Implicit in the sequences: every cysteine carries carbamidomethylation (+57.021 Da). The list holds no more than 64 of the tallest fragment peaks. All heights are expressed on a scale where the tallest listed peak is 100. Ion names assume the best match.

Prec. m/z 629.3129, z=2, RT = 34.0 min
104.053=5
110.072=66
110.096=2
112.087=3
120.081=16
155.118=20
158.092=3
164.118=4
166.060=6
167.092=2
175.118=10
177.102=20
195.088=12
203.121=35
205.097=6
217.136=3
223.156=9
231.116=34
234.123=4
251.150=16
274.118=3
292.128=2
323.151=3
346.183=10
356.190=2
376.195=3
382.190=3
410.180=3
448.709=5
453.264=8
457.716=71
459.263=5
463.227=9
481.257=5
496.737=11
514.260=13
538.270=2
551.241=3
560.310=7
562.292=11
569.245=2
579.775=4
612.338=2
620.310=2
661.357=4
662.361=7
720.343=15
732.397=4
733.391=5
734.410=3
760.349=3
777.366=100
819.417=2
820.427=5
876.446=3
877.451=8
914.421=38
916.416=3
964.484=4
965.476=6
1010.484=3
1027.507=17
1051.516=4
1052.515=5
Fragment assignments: 104.053 -> immonium M, 110.072 -> immonium H, 112.087 -> immonium R-NH3, 158.092 -> y1-NH3, 167.092 -> internal HG-CO, 175.118 -> y1, 195.088 -> internal HG, 203.121 -> a2, 223.156 -> internal LH-CO, 231.116 -> b2, 251.150 -> internal LH, 346.183 -> y3, 382.190 -> internal MLH, 448.709 -> y8-H2O²⁺, 453.264 -> a4, 457.716 -> y8²⁺, 459.263 -> y4, 481.257 -> b4, 514.260 -> y9²⁺, 538.270 -> b5, 560.310 -> y5, 579.775 -> y10²⁺, 620.310 -> parent-H2O²⁺, 720.343 -> y6, 760.349 -> y7-NH3, 777.366 -> y7, 914.421 -> y8, 1010.484 -> y9-NH3, 1027.507 -> y9
Best match: VMLHGCTIGNR
Chance of being right: 0.99
Not ruled out: none
Bonds covered: 9 of 10 | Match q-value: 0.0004 | Precursor neutral mass: 1256.611 Da | Residues the ladder does not order: G9-N10

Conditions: The peptides result from digestion with trypsin. Which instrument and fragmentation? Q Exactive HF and HCD.